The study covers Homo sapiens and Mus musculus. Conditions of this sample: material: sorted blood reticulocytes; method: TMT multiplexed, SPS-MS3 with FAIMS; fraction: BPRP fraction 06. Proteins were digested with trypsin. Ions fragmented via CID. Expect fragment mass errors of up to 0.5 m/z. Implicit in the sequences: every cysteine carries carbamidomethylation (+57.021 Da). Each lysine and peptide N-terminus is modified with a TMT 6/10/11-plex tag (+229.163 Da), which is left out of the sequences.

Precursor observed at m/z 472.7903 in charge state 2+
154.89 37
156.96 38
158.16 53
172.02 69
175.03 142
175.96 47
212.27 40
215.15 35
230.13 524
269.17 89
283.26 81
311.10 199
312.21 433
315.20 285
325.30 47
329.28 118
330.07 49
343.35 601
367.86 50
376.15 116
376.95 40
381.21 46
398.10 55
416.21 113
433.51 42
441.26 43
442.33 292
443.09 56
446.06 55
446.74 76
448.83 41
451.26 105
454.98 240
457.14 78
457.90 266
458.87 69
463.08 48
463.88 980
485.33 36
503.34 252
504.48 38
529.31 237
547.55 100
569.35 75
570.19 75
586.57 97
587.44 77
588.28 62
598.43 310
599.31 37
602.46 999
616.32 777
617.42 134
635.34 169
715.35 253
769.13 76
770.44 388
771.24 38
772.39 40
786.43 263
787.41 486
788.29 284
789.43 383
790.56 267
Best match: LVSSPGR [45%]; IVSSPGR [45%]
Peak labels for the leading candidate: {"602.46": "y6", "463.88": "prec-H2O++", "616.32": "b4", "343.35": "b1", "770.44": "b6", "598.43": "b4-H2O", "442.33": "b2", "315.20": "a1", "503.34": "y5", "529.31": "b3", "311.10": "y3-H2O", "175.03": "y1", "617.42": "b4 iso1", "329.28": "y3", "416.21": "y4", "158.16": "y1-NH3", "771.24": "b6 iso1", "504.48": "y5 iso1", "599.31": "b4-H2O iso1", "485.33": "y5-H2O", "215.15": "y2-NH3"}